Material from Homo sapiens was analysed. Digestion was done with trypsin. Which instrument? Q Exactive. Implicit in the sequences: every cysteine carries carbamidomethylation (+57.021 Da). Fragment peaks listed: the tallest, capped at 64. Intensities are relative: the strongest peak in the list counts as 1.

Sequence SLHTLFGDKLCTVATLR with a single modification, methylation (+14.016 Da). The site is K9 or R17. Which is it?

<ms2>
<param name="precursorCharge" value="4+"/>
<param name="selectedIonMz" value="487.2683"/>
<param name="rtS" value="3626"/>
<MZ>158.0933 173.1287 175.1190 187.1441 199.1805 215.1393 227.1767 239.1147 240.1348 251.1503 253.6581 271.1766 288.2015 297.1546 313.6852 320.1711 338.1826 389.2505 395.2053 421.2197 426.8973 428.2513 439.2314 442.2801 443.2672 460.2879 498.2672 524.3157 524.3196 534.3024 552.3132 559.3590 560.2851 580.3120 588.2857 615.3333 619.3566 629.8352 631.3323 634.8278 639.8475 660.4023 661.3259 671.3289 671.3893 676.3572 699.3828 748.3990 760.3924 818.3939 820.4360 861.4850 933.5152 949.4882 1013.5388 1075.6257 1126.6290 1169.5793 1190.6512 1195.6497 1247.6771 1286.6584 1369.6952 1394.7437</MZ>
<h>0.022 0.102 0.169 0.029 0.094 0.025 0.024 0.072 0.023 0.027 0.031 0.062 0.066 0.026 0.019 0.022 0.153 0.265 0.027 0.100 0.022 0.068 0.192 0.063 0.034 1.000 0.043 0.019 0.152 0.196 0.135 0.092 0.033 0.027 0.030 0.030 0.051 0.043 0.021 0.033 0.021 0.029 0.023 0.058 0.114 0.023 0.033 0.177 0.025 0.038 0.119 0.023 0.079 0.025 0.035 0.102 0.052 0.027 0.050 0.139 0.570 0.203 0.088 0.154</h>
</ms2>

y3 at 389.2505, y4 at 460.2879 and b11 at 1286.6584 will fit K9 but will not fit R17. The modification sits at K9, so the peptide is SLHTLFGDK(+14.02)LCTVATLR.

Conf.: fairly confident, 85%
Peak assignments: 460.2879 y4, 1247.6771 y11, 389.2505 y3, 1286.6584 b11, 534.3024 b5-18, 439.2314 b4, 175.1190 y1, 1394.7437 y12, 338.1826 b3, 524.3196 a5, 552.3132 b5, 820.4360 y7, 671.3893 a6, 1075.6257 y9, 173.1287 a2, 421.2197 b4-18, 559.3590 y5, 1369.6952 b12-18, 933.5152 y8, 239.1147 internal HT, 428.2513 internal GDK(+14.02)L, 288.2015 y2, 442.2801 y4-18, 271.1766 y2-17, 1126.6290 b10, 1190.6512 y10, 498.2672 b9-18(2+), 1013.5388 b9, 443.2672 y4-17, 699.3828 b6, 634.8278 b11-18(2+), 615.3333 y11-18(2+), 660.4023 y6, 187.1441 internal TL-28, 251.1503 internal LH, 215.1393 internal TL, 320.1711 b3-18, 158.0933 y1-17